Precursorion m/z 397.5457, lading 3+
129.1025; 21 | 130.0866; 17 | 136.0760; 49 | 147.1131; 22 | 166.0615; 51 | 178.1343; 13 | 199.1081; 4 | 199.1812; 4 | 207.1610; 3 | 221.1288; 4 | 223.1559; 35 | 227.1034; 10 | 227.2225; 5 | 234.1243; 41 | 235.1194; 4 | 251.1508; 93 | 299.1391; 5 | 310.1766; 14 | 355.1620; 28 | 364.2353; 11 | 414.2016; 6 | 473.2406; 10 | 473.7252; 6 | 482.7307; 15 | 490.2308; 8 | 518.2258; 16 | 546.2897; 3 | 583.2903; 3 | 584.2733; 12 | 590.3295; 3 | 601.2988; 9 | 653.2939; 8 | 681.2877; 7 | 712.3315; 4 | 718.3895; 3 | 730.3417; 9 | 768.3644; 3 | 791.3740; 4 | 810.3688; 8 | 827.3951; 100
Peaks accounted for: 147.11 [y1 +K], 310.18 [y2 +Y], 473.24 [y3 +Y], 601.30 [y4 +Q], 730.34 [y5 +E], 827.40 [y6 +P], 414.20 [y6^2], 482.73 [y7^2 +H], 364.24 [b3 +ILH], 590.33 [b5 +PE], 718.39 [b6 +Q], 129.10 [y1-H2O], 130.09 [y1-NH3], 583.29 [y4-H2O], 584.27 [y4-NH3], 712.33 [y5-H2O], 810.37 [y6-NH3], 473.73 [y7-H2O^2], 199.18 [a2], 199.11 [int(PE-CO)], 223.16 [int(LH-CO)], 227.10 [int(PE)], 235.12 [int(HP)], 251.15 [int(LH)], 355.16 [int(PEQ)], 518.23 [int(PEQY)], 681.29 [int(PEQYY)], 136.08 [imm Y]
Candidate sequences:
* ILHPEQYYK (99%)
Modifications: none
Chemical formula: C57H83N13O15
Monoisotopic mass: 1189.6132 Da
Cleavages seen: 7 of 8
Protein match: Eukaryotic translation initiation factor 4 gamma 1a isoform X1 (eif4g1a, A0A8M3B020)
Taxon: Danio rerio
Precursor neutral mass: 1189.615 Da

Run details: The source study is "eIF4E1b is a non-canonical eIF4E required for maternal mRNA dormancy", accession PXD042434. The biological source of the sample is Danio rerio. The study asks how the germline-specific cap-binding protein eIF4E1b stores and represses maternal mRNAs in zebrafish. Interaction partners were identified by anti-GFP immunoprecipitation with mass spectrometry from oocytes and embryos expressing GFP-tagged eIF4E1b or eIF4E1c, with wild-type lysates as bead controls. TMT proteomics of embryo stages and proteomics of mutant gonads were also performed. Digestion: trypsin. For these spectra the fragmentation method was HCD.